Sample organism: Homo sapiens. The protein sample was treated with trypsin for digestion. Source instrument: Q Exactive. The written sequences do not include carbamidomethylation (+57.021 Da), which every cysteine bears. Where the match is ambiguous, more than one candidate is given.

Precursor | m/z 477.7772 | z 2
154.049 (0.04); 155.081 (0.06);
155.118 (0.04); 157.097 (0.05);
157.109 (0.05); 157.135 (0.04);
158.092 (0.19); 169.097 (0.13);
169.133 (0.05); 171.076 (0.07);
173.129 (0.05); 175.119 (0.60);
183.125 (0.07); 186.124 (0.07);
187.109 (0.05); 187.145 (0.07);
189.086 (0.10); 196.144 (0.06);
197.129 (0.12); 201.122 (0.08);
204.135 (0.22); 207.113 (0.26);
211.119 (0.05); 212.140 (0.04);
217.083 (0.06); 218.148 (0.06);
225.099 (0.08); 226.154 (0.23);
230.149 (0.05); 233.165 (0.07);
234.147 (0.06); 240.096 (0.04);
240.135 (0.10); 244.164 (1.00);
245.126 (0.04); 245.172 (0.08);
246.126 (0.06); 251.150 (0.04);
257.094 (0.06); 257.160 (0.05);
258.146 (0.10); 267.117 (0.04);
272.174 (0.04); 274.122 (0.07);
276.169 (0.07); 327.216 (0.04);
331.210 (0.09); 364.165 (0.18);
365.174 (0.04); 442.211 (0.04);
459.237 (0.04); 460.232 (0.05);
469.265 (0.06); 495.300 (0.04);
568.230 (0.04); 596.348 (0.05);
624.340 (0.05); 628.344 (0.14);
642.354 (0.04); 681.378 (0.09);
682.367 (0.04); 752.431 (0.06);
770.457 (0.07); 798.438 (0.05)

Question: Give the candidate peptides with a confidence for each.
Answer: {"RAVPAEGVR": 0.99}

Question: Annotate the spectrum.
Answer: [(175.12, "y1"), (331.21, "y3"), (628.34, "y6"), (798.44, "y8"), (327.22, "b3"), (495.30, "b5"), (624.34, "b6"), (681.38, "b7"), (157.11, "y1-18"), (158.09, "y1-17"), (257.16, "y2-17"), (211.12, "b2-17"), (596.35, "a6"), (469.27, "prec-17^2+")]

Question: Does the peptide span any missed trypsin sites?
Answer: The chain stayed uncut after R1, which makes 1.

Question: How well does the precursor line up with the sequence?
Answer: Theory gives m/z 477.7776; the error is then -0.9 ppm.